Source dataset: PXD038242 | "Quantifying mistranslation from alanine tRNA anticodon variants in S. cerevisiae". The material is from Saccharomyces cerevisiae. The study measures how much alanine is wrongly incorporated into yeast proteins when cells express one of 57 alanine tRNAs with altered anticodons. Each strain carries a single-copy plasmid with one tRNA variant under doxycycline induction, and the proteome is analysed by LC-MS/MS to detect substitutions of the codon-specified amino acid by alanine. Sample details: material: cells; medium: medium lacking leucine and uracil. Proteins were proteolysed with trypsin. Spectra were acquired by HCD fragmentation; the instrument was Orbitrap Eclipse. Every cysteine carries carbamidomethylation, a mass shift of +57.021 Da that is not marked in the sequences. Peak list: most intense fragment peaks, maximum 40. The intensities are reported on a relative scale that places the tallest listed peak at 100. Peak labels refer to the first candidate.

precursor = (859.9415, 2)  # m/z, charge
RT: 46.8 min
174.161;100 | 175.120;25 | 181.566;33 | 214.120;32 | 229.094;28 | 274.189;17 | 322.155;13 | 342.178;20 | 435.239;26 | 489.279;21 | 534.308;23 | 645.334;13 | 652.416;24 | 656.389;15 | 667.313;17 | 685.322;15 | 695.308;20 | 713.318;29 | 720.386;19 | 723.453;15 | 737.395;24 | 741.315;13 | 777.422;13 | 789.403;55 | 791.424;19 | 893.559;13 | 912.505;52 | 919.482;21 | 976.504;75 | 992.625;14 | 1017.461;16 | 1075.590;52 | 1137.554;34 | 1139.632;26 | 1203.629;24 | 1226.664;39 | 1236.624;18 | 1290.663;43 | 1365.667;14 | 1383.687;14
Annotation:
175.120 → y1
322.155 → y2
435.239 → y3
534.308 → y4
720.386 → y5
791.424 → y6
919.482 → y8
976.504 → y9
1203.629 → y11
1290.663 → y12
214.120 → b2
656.389 → y5-CH4SO
912.505 → y9-CH4SO
1139.632 → y11-CH4SO
1226.664 → y12-CH4SO
342.178 → int. GK[+42.0106]GG
Ranking: {"VNSQSGK[+42.0106]GGAAWVIM[+15.9949]R": "secure"}
Mass error: +6.7 ppm
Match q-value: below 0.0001
From protein: 2-isopropylmalate synthase 2, mitochondrial (LEU9, Q12166)